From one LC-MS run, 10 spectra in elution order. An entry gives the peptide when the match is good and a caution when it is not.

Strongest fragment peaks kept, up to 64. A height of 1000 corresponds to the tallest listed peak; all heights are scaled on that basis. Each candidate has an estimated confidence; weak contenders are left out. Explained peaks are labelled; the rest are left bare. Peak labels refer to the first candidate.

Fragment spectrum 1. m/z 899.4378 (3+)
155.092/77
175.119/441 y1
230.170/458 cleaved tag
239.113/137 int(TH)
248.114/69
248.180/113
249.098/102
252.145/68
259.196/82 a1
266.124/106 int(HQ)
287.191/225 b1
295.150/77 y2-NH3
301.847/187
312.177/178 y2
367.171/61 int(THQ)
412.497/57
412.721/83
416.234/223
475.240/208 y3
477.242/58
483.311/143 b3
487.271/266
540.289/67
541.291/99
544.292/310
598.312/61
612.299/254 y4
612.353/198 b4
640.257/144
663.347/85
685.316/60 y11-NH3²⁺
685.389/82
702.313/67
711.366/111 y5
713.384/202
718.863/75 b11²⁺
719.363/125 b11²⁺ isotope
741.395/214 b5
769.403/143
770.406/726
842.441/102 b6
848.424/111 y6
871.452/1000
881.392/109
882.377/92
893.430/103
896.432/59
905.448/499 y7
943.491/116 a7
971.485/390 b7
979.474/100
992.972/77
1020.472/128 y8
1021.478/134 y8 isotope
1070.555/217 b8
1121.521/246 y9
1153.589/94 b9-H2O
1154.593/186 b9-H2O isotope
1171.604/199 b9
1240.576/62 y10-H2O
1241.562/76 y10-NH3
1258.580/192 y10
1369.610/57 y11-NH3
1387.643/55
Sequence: [+229.1629]-GPVEETEVTHQHTDGHVHYHR at M+2
ID confidence: almost certain
Matched intensity: 55%

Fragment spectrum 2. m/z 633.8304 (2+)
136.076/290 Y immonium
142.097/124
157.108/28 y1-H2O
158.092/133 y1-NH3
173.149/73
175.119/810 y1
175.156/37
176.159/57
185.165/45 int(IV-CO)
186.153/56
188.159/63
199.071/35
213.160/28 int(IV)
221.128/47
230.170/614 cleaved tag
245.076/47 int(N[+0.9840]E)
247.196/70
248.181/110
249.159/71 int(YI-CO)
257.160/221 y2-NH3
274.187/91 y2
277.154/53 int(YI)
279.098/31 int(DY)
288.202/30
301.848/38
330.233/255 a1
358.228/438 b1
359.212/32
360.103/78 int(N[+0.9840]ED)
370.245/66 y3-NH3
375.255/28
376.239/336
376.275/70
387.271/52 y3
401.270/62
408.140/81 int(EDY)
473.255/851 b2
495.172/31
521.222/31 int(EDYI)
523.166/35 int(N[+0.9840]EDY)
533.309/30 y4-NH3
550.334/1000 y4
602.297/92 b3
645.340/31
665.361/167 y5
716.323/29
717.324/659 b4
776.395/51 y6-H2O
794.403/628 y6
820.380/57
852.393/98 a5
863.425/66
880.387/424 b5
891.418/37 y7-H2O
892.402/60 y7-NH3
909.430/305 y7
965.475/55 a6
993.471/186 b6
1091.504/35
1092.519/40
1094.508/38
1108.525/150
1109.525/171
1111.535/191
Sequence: [+229.1629]-QN[+0.9840]EDYIVR
ID confidence: almost certain
Matched intensity: 79%

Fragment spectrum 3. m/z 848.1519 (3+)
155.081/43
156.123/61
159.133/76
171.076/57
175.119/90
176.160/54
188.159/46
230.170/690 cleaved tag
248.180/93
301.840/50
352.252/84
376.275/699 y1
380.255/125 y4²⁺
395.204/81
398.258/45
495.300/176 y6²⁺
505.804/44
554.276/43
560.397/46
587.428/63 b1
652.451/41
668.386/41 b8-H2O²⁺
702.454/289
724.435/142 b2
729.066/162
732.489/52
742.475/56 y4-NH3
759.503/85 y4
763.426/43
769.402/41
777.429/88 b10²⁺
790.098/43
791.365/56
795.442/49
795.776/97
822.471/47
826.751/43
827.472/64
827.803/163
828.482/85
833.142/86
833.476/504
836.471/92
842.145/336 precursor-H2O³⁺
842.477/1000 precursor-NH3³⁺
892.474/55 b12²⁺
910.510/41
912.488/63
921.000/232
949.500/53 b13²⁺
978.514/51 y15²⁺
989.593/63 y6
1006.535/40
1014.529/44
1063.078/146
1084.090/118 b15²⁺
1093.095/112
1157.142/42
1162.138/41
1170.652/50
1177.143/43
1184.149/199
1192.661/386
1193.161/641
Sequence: [+229.1629]-K[+229.1629]DVNTLTTAETENLRK[+229.1629] with a sodium ion in place of a proton (+21.982 Da); the site is not settled
ID confidence: about even

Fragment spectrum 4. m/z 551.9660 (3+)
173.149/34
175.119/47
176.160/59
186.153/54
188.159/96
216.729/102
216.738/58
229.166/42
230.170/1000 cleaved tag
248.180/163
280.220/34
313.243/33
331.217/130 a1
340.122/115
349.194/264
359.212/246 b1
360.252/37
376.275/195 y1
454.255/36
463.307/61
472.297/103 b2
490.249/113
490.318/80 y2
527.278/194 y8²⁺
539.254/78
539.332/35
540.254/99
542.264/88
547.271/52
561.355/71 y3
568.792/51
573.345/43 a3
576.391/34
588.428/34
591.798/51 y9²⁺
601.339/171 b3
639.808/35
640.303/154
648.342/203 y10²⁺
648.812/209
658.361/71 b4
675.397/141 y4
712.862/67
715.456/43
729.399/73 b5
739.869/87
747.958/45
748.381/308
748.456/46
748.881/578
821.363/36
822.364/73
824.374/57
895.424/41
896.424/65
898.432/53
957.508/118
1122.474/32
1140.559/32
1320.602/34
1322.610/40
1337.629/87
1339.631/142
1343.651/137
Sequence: [+229.1629]-ELEGALDNANK[+229.1629] + a sodium ion in place of a proton (+21.982 Da) (site open)
ID confidence: highly likely

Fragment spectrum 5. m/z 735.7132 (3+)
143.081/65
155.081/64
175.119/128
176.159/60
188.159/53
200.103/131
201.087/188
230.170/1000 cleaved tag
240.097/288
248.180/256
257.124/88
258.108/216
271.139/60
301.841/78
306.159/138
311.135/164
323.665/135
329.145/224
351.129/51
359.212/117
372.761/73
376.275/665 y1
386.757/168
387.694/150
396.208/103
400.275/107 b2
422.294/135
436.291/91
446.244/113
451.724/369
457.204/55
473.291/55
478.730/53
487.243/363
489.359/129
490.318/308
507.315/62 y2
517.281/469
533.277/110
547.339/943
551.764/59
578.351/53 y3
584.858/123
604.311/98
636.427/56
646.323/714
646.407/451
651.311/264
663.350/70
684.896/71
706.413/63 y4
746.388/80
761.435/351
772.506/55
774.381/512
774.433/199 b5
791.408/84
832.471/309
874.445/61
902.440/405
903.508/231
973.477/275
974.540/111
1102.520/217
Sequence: [+229.1629]-GLPYNHAN[+0.9840]C[+57.0215]EIQAMK[+229.1629]
ID confidence: about even

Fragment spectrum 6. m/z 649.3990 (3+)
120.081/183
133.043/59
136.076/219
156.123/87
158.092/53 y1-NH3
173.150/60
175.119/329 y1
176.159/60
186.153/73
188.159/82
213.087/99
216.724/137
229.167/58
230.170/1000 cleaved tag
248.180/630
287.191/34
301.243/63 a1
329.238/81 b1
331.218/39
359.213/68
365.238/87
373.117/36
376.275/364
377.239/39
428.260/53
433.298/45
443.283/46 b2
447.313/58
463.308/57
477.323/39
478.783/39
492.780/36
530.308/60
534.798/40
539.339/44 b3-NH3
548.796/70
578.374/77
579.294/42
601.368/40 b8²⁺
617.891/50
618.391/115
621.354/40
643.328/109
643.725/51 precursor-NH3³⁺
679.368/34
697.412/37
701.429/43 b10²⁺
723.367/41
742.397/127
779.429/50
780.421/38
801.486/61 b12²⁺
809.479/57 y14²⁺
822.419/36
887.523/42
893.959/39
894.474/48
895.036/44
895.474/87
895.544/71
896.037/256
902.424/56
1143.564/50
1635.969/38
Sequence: [+229.1629]-VNLGGSK[+229.1629]SISISVAR
ID confidence: more likely than not

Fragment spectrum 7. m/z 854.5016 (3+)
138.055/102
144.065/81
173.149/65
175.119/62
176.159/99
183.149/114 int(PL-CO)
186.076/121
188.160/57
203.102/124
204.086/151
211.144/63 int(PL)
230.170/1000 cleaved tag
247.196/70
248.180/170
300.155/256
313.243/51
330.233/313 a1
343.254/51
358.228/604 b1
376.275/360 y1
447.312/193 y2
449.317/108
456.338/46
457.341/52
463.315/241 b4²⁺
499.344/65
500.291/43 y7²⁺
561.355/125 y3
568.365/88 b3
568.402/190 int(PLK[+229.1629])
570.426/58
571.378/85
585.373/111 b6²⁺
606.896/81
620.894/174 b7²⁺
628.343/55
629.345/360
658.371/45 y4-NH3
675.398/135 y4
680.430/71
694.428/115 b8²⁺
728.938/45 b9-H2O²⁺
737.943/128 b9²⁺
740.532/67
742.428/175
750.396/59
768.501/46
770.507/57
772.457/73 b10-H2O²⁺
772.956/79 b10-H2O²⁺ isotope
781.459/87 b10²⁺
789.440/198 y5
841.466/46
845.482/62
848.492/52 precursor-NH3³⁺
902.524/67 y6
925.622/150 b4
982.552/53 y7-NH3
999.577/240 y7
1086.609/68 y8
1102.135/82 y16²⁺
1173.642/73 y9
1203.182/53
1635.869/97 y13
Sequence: [+229.1629]-QPLK[+229.1629]PFAFSSPLNNNAK[+229.1629] at M+1
ID confidence: almost certain
Matched intensity: 64%

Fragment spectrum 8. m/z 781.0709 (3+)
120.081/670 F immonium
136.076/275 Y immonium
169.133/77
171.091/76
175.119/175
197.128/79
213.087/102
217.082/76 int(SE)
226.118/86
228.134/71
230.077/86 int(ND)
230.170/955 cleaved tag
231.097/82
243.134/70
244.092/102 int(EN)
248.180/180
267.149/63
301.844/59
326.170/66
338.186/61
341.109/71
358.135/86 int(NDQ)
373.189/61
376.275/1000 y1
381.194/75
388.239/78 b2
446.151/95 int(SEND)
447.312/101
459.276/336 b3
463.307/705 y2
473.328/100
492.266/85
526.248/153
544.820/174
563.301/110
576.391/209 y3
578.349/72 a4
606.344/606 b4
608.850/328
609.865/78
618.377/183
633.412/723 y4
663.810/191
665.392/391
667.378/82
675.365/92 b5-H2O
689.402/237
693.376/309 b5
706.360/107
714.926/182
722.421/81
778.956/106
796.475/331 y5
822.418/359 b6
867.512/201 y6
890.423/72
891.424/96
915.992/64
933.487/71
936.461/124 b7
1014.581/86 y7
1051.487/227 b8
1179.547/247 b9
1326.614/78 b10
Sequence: [+229.1629]-GTAFSENDQFFAYGLSK[+229.1629] at M+1
ID confidence: almost certain
Matched intensity: 65%

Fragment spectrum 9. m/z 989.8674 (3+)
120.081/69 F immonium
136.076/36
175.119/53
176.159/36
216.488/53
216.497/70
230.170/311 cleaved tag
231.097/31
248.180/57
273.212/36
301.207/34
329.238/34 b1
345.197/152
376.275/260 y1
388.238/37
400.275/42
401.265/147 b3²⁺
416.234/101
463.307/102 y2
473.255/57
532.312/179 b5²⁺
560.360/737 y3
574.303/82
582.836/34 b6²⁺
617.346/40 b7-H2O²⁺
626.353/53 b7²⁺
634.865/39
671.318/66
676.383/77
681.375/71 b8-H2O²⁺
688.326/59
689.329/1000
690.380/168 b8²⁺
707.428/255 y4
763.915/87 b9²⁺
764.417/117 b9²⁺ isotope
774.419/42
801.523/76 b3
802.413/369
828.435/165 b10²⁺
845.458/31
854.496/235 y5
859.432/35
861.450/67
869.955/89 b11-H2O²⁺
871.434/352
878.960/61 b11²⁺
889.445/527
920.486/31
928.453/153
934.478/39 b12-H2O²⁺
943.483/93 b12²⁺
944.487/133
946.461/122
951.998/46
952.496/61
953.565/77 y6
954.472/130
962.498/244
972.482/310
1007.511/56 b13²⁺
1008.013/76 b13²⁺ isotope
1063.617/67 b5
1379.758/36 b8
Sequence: [+229.1629]-VK[+229.1629]DFDTSQFETEQVFFPSK[+229.1629] at M+1
ID confidence: almost certain
Matched intensity: 44%

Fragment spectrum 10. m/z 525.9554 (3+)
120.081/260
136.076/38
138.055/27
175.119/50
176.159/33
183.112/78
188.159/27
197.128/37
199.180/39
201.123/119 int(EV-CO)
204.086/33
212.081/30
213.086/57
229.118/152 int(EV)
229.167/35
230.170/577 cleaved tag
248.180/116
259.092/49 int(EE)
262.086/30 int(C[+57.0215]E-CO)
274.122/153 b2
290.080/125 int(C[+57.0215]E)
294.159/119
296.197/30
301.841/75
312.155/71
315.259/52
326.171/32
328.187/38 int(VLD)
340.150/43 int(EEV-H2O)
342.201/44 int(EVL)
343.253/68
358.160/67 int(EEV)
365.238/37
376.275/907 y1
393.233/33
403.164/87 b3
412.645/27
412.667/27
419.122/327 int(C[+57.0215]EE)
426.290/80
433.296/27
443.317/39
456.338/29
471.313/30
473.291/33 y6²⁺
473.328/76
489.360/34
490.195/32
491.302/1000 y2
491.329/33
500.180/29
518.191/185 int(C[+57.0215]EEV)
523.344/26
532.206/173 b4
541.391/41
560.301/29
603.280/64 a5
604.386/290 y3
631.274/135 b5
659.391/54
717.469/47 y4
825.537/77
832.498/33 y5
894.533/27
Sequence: IC[+57.0215]EEVLDLLDK[+229.1629]
ID confidence: almost certain
Matched intensity: 69%

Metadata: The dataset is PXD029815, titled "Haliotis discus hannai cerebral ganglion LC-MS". The sample was taken from Haliotis discus hannai. Conditions of this sample: run type: fraction series; material: cerebral ganglion; time of day: 00:00 (group D) and 12:00 (group L) mixed in TMT set. The peptides come from proteins digested with trypsin. Fragmentation was carried out by HCD, with LTQ FT as the instrument.